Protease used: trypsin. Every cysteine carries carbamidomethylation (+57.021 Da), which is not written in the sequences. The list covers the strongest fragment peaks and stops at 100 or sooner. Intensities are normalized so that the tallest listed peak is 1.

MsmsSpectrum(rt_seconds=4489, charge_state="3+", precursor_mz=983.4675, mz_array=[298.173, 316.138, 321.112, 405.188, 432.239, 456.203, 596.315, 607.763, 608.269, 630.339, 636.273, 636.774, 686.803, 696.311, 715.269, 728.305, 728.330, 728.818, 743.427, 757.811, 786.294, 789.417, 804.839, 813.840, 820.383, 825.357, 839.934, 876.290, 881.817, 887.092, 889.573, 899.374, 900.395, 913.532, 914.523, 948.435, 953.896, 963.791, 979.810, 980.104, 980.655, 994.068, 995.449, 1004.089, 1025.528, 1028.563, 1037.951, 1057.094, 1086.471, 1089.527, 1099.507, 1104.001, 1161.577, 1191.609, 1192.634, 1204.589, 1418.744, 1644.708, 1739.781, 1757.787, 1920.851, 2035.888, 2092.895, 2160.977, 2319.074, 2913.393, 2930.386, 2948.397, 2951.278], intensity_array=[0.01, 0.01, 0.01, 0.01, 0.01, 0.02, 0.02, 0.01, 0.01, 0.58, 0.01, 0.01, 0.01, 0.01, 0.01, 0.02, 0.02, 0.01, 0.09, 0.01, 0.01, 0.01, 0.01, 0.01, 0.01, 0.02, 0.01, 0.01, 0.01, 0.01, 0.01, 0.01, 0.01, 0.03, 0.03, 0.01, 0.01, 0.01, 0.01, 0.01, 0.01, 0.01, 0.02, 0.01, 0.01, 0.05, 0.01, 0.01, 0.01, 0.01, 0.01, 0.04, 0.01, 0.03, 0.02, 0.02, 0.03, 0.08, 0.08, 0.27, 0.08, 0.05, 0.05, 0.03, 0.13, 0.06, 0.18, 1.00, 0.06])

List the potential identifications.
EFHEGDAISIDGTTGNIYDGLIPTVDAK
Confidence: near certain, 99%

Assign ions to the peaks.
int. PTV: 298.17
y4: 432.24
y11++: 596.32
b11++: 607.76
b11++ iso1: 608.27
y6: 630.34
b12++: 636.27
b12++ iso1: 636.77
b13++: 686.80
b6: 715.27
b14-H2O++: 728.33
y7: 743.43
b7: 786.29
b16-H2O++: 813.84
b8: 899.37
y9: 913.53
y20++: 1025.53
y10: 1028.56
b20-H2O++: 1037.95
b10: 1099.51
y11: 1191.61
y13: 1418.74
b16: 1644.71
b17-H2O: 1739.78
b17: 1757.79
b18: 1920.85
b19: 2035.89
b20: 2092.90
b22: 2319.07
precursor: 2948.40

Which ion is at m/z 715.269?
Ion: b6. m/z: 715.269. Corresponds to the first 6 residues (EFHEGD), charge 1+.

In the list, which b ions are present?
b6, b7, b8, b10, b11, b12, b13, b16, b17, b18, b19, b20 and b22.